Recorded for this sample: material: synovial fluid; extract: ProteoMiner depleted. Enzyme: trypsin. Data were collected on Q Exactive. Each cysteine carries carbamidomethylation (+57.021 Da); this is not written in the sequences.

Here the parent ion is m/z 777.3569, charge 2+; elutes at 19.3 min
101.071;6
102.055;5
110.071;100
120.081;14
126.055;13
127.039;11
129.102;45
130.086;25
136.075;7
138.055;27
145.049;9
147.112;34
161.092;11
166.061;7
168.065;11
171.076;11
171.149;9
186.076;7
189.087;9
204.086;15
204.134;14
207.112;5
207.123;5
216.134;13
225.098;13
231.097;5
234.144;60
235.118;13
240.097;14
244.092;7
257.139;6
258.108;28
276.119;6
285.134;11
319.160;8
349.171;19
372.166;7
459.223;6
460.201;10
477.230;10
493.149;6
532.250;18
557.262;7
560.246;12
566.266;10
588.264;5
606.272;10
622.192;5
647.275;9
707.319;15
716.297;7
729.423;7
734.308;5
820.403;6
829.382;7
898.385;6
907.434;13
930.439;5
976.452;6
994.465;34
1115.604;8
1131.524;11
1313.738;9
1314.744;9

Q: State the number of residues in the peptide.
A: 14 amino acid residues.

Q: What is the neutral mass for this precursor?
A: Computed: 1552.699 Da. Method: (m/z − 1.00728) × 2.

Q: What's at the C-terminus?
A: That is lysine (K).

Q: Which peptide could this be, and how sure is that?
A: TSSFHSSLTEQDSK (99%)

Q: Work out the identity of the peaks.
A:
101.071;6 [imm. Q]
102.055;5 [imm. E]
110.071;100 [imm. H]
120.081;14 [imm. F]
126.055;13 [?]
127.039;11 [?]
129.102;45 [y1-18]
130.086;25 [y1-17]
136.075;7 [?]
138.055;27 [?]
145.049;9 [?]
147.112;34 [y1]
161.092;11 [a2]
166.061;7 [?]
168.065;11 [?]
171.076;11 [b2-18]
171.149;9 [?]
186.076;7 [?]
189.087;9 [b2]
204.086;15 [?]
204.134;14 [?]
207.112;5 [?]
207.123;5 [?]
216.134;13 [y2-18]
225.098;13 [int HS]
231.097;5 [int TE]
234.144;60 [y2]
235.118;13 [?]
240.097;14 [?]
244.092;7 [int QD]
257.139;6 [int FH-28]
258.108;28 [b3-18]
276.119;6 [b3]
285.134;11 [int FH]
319.160;8 [?]
349.171;19 [y3]
372.166;7 [int SFH]
459.223;6 [y4-18]
460.201;10 [y4-17]
477.230;10 [y4]
493.149;6 [?]
532.250;18 [a5]
557.262;7 [y10-18^2]
560.246;12 [b5]
566.266;10 [y10^2]
588.264;5 [y5-18]
606.272;10 [y5]
622.192;5 [?]
647.275;9 [b6]
707.319;15 [y6]
716.297;7 [b7-18]
729.423;7 [?]
734.308;5 [b7]
820.403;6 [y7]
829.382;7 [b8-18]
898.385;6 [?]
907.434;13 [y8]
930.439;5 [?]
976.452;6 [y9-18]
994.465;34 [y9]
1115.604;8 [?]
1131.524;11 [y10]
1313.738;9 [?]
1314.744;9 [?]

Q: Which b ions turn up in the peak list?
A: b2, b3, b5, b6 and b7.

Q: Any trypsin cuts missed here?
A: It has none.

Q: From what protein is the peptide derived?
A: Ig-like domain-containing protein (A0A3Q2LJM7), residues 86 to 99; number of other genes with the same peptide: 3.

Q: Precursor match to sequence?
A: theoretical_mz=777.3575; error=-0.8 ppm.